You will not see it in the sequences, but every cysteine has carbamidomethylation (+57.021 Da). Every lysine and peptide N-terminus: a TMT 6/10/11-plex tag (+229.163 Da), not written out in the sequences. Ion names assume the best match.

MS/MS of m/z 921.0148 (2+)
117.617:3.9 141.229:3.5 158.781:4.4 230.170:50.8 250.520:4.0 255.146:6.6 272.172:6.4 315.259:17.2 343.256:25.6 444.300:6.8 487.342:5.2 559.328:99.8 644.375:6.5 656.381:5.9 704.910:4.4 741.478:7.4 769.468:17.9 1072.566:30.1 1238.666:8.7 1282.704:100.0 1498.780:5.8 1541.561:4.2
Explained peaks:
  1282.704 y12
  559.328 b3
  230.170 cleaved tag
  1072.566 y10
  343.256 b1
  769.468 b5
  315.259 a1
  444.300 b2
  255.146 y2-NH3
  644.375 y6
  272.172 y2
  656.381 b4
  1498.780 y14
Sequences that fit:
  LTDPIPTTETSIAPR, probability 99%
Modified residues: only the fixed ones
Formula: C78[13C]4H138N19[15N]O27
Explained intensity: 89%
Bond coverage: 7 of 14
Source protein: AP2-associated protein kinase 1 (AAK1, Q2M2I8)
Residues: 353-367
Taxon: Homo sapiens
Observed mass: 1840.015 Da
Residues the ladder does not order: P6-E9, T10-A13, P14-R15

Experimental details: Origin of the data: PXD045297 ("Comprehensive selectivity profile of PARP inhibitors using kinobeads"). Species sampled: Homo sapiens. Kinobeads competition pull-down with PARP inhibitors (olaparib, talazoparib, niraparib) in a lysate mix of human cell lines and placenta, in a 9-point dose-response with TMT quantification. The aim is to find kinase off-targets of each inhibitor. Recorded for this sample: material: lysate mix of HEK293, K-562, HepG2 cells and placenta; method: kinobeads pull-down, TMT labelled. Enzyme used for proteolysis: trypsin.